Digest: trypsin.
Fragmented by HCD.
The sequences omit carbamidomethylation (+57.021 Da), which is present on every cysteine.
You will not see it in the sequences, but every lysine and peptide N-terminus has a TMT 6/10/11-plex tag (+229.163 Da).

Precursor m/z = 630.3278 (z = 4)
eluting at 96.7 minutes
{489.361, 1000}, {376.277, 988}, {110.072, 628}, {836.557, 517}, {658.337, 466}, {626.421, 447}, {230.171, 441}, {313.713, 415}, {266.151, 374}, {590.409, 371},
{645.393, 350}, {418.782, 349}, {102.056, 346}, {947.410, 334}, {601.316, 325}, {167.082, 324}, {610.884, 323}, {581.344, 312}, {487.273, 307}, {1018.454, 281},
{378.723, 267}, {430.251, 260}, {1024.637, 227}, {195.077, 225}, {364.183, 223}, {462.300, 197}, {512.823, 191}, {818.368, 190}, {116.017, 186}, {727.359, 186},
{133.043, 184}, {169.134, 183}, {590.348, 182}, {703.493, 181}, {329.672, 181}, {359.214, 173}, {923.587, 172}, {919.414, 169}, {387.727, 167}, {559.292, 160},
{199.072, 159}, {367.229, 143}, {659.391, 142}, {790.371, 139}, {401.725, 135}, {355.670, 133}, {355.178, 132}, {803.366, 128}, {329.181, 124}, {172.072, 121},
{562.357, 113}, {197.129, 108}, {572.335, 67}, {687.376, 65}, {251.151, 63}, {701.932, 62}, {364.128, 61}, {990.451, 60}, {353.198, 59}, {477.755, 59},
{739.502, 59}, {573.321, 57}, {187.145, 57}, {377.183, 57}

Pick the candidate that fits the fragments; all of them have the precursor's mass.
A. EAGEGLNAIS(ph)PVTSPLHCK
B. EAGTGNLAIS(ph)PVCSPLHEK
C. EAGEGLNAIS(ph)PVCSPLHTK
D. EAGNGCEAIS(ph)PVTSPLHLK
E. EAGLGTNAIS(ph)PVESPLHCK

The peptide is EAGNGCEAIS(ph)PVTSPLHLK (D). Count of matched b and y ions: 4 for A, 4 for B, 4 for C, 21 for D and 4 for E.

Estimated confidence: 0.99
Labelled peaks: immonium E 102.06; immonium H 110.07; immonium C(cam) 133.04; internal PV-28 169.13; internal GN 172.07; internal PV 197.13; whole tag 230.17; internal LH 251.15; y3^2 313.71; b1 359.21; internal S(ph)PV 364.13; y1 376.28; y5^2 418.78; b2 430.25; y6^2 462.30; b3 487.27; y2 489.36; y7^2 512.82; y8^2 562.36; a4 573.32; b4 601.32; y9^2 610.88; y3 626.42; y10-98^2 645.39; b5 658.34; y11-98^2 701.93; y4 739.50; a6 790.37; b6 818.37; y5 836.56; a7 919.41; y6 923.59; b7 947.41; a8 990.45; b8 1018.45; y7 1024.64